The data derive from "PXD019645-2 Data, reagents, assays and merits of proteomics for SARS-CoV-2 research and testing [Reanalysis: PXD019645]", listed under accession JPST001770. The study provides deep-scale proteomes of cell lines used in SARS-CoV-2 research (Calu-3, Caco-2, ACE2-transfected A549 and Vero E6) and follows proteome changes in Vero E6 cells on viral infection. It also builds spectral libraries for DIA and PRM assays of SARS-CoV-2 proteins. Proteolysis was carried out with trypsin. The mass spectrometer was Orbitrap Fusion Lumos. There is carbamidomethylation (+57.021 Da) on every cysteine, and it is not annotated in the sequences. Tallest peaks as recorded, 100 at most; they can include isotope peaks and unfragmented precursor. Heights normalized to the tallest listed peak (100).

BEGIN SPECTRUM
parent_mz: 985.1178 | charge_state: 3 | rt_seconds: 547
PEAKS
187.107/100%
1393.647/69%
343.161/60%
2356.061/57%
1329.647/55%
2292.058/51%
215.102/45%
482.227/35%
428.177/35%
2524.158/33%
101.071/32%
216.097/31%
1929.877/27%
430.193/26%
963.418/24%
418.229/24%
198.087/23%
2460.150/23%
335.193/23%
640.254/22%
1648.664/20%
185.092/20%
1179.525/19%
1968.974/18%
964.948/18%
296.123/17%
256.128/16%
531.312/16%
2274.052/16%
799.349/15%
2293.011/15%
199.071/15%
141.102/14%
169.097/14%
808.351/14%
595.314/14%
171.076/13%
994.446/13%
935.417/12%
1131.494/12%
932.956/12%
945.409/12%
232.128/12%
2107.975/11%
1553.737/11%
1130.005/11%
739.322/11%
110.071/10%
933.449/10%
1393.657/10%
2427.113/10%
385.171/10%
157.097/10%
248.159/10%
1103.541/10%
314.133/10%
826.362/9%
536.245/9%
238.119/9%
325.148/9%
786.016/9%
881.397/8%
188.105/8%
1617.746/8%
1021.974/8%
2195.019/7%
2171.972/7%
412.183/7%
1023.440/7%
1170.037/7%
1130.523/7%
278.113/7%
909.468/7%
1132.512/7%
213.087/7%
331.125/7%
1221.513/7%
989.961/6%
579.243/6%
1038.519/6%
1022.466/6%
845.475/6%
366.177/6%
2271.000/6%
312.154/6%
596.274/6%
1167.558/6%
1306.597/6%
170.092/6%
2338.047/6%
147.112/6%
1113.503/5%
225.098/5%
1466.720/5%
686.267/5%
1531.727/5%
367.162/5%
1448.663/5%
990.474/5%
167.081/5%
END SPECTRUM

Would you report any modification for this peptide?
Yes, the peptide is modified: oxidation on M24.

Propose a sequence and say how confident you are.
DVQSPAPSENPDVSHPEEESNIIM[Oxidation]STK
Confidence: 99%

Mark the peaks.
147.112	y1 +K
248.159	y2 +T
335.193	y3 +S
482.227	y4 +M[Oxidation]
595.314	y5 +I
909.468	y8 +SNI
1038.519	y9 +E
1167.558	y10 +E
1393.647	y12 +PE
1617.746	y14 +SH
964.948	y17(2+) +PDV
1021.974	y18(2+) +N
2171.972	y19 +E
1130.005	y20(2+) +S
2356.061	y21 +P
2427.113	y22 +A
2524.158	y23 +P
215.102	b2 +DV
343.161	b3 +Q
430.193	b4 +S
418.229	y4-CH4SO
531.312	y5-CH4SO
845.475	y8-CH4SO
1329.647	y12-CH4SO
1466.720	y13-CH4SO
1553.737	y14-CH4SO
2107.975	y19-CH4SO
2195.019	y20-CH4SO
2292.058	y21-CH4SO
2338.047	y21-H2O
2460.150	y23-CH4SO
325.148	b3-H2O
412.183	b4-H2O
187.107	a2
238.119	int SPA-H2O
256.128	int SPA
296.123	int PSE-H2O
312.154	int PDV
314.133	int PSE
331.125	int SEN
385.171	int APSE
428.177	int PSEN
536.245	int PDVSH
640.254	int PSENPD
686.267	int PEEESN
101.071	imm(Q)
110.071	imm(H)

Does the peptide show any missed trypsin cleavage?
Count: 0.